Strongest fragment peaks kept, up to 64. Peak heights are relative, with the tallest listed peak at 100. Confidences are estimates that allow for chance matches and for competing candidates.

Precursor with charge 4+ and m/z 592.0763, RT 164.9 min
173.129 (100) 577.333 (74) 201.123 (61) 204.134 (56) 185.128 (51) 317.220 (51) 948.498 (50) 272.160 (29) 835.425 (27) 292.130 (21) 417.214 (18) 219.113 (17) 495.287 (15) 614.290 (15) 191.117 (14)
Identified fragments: y2 at 204.134 | y3 at 317.220 | y5 at 577.333 | y7 at 835.425 | y8 at 948.498 | b2 at 201.123 | b3 at 272.160 | b6-H2O at 495.287 | a2 at 173.129 | internal AI at 185.128 | internal AGY at 292.130
Proposed peptide: TVAIAGYALALMNKLEEPYLGK, probable
PTMs: none
Theoretical neutral mass: 2364.2763 Da
Precursor error: -0.1 ppm
Share of listed intensity explained: 89%
Bonds covered: 7 of 21
Neutral mass: 2364.276 Da
Stretches of unproven order: T1-V2, I4-K14, P18-Y19, G21-K22

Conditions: For digestion, trypsin was used. Note that the instrument was Q Exactive Plus.